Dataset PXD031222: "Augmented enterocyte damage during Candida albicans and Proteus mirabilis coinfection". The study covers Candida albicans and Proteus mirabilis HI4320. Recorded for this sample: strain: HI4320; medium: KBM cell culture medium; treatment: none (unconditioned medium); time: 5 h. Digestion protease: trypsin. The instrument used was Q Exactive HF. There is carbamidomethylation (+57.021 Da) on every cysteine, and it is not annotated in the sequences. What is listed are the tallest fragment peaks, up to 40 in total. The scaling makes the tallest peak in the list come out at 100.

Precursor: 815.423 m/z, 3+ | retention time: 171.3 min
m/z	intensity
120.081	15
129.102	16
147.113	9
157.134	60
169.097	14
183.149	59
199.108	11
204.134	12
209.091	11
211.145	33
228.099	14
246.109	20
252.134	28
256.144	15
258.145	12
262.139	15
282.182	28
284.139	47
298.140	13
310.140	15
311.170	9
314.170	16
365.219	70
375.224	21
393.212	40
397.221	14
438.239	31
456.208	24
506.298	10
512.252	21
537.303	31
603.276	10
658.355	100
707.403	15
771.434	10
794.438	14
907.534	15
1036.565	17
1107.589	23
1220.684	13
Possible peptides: {"SGTMPTEQFGVPLAGSLIPWIDK": "probable, 90%"}
Molecular formula: C112H174N26O33S | Calculated monoisotopic mass: 2443.2457 Da | Intensity explained: 35% | Cleavages seen: 6 of 22 | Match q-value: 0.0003 | Protein's organism: Proteus mirabilis | Order not shown by the fragments: S1-T3, M4-L17, P19-W20
Annotated peaks: {"120.08": "immonium F", "129.10": "y1-H2O", "147.11": "y1", "228.10": "b3-H2O", "246.11": "b3", "258.15": "int. GSL", "262.14": "y2", "282.18": "int. PLA", "375.22": "y3", "397.22": "int. IPW", "456.21": "int. PTEQ", "512.25": "int. PWID", "603.28": "int. PTEQF", "658.36": "y5", "771.43": "y6"}
Probable second peptide in the scan: EPAILAEISGIVSFGK/2 at m/z 815.96, with y2 204.13, b3 298.14, y5 537.30, y7 707.40, y8 794.44, y10 1036.57, y12 1220.68